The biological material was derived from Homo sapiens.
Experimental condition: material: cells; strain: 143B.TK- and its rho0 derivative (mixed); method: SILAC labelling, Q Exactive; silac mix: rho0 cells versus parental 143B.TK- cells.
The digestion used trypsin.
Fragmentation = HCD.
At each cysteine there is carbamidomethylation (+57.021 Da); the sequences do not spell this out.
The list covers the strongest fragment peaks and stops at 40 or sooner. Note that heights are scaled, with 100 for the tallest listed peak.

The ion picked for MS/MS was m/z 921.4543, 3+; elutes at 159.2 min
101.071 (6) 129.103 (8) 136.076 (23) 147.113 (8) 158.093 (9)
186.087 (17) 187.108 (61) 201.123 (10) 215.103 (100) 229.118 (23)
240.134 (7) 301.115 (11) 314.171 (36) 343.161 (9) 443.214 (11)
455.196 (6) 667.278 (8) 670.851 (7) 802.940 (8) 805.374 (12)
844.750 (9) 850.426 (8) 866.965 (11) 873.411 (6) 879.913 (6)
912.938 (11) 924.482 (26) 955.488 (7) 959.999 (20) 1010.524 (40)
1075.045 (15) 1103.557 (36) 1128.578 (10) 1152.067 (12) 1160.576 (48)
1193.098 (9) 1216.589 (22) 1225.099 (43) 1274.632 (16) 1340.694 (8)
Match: DVVENGETADQTLSLM(ox)EQLRGEALK
Chance of being right: 0.99
PTMs: oxidation on M16; Formula: C114H192N32O45S; Calculated monoisotopic mass: 2761.3440 Da; Explained intensity: 76%; Bond coverage: 11 of 24; Measured neutral mass: 2761.341 Da
Peak labels:
101.071 → Imm-Q
129.103 → y1-H2O
147.113 → y1
187.108 → a2
201.123 → LS internal
215.103 → b2
229.118 → VE internal
301.115 → ENG internal
314.171 → b3
343.161 → VEN internal
443.214 → b4
802.940 → y14++
866.965 → y15++
924.482 → y16++
959.999 → y17++
1010.524 → y18++
1075.045 → y19++
1103.557 → y20++
1128.578 → y21-CH4SO++
1160.576 → y21++
1193.098 → y22-CH4SO++
1225.099 → y22++
1274.632 → y23++